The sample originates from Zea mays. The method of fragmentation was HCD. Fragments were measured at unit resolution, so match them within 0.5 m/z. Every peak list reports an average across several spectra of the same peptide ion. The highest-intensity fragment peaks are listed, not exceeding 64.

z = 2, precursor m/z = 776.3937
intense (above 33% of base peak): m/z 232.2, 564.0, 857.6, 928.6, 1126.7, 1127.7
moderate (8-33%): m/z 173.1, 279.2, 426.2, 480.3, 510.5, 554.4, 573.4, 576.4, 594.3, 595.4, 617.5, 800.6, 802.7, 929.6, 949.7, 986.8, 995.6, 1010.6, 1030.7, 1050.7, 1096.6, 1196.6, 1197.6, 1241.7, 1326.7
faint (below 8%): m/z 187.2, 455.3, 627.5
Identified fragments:
y2 +GR: 232.2
y5 +LLD: 573.4
y7 +QV: 800.6
y8 +G: 857.6
y9 +A: 928.6
y11 +PT: 1126.7
y11^2: 564.0
y12 +D: 1241.7
b3 +FYD: 426.2
y9 iso1: 929.6
y11 iso1: 1127.7
Best hit: FYDPTAGQVLLDGR
ID confidence: high, 99%
Alternative assignments: none close
Monoisotopic mass: 1550.7729 Da; Backbone bonds with an ion: 7 of 13